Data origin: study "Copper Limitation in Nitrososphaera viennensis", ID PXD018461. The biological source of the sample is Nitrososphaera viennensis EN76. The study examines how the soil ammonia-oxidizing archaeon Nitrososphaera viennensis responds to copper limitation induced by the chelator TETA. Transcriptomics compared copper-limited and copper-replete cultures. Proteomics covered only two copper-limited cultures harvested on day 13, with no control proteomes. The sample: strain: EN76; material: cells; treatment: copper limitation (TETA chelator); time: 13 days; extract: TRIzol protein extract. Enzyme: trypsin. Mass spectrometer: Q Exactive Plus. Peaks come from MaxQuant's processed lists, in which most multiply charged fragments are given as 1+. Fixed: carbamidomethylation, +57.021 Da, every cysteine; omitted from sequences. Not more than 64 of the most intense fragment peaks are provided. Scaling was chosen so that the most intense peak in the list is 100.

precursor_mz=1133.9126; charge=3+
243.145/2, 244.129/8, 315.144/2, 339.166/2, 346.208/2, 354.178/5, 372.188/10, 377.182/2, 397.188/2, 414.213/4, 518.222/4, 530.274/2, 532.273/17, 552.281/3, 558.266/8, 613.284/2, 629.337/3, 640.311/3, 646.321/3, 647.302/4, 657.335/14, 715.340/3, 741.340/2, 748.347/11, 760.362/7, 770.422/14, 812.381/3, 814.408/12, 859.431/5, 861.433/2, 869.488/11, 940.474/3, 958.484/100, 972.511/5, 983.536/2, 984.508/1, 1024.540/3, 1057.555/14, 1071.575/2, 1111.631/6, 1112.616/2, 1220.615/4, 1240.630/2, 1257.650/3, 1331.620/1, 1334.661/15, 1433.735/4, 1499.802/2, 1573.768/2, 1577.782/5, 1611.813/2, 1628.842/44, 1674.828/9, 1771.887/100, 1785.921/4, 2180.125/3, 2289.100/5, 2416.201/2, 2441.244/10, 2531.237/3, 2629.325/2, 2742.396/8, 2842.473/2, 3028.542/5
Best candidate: DKQWVIVNKPSGFEPPGSVNYVPITDGEQAK
P(correct): 0.99
Mods: none; Calculated monoisotopic mass: 3398.7147 Da; Precursor mass error: +0.4 ppm; Bond coverage: 22 of 30; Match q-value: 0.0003; Taxon: Nitrososphaera viennensis; Precursor neutral mass: 3398.716 Da; Residues the ladder does not order: D1-K2, P10-F13, G17-S18, G27-E28, Q29-K31
Peak annotations:
m/z 346.21: y3 +QAK
m/z 532.27: y5 +GE
m/z 647.30: y6 +D
m/z 748.35: y7 +T
m/z 861.43: y8 +I
m/z 958.48: y9 +P
m/z 1057.56: y10 +V
m/z 1220.62: y11 +Y
m/z 1334.66: y12 +N
m/z 1433.74: y13 +V
m/z 1577.78: y15 +GS
m/z 1674.83: y16 +P
m/z 1771.89: y17 +P
m/z 2289.10: y22
m/z 2531.24: y24 +NK
m/z 2842.47: y27 +VIV
m/z 3028.54: y28 +W
m/z 244.13: b2 +DK
m/z 372.19: b3 +Q
m/z 558.27: b4 +W
m/z 657.34: b5 +V
m/z 770.42: b6 +I
m/z 869.49: b7 +V
m/z 983.54: b8 +N
m/z 1111.63: b9 +K
m/z 1499.80: b13
m/z 1628.84: b14 +E
m/z 2180.13: b20
m/z 315.14: y6-H2O 2+
m/z 354.18: b3-H2O
m/z 640.31: b5-NH3
m/z 1611.81: b14-NH3
m/z 1024.54: b19-H2O 2+
m/z 530.27: a4
m/z 629.34: a5
m/z 243.15: NK internal
m/z 339.17: PPGS internal
m/z 377.18: VNY internal
m/z 414.21: QWV internal
m/z 518.22: PSGFE internal
m/z 552.28: PPGSVN internal
m/z 613.28: PITDGE internal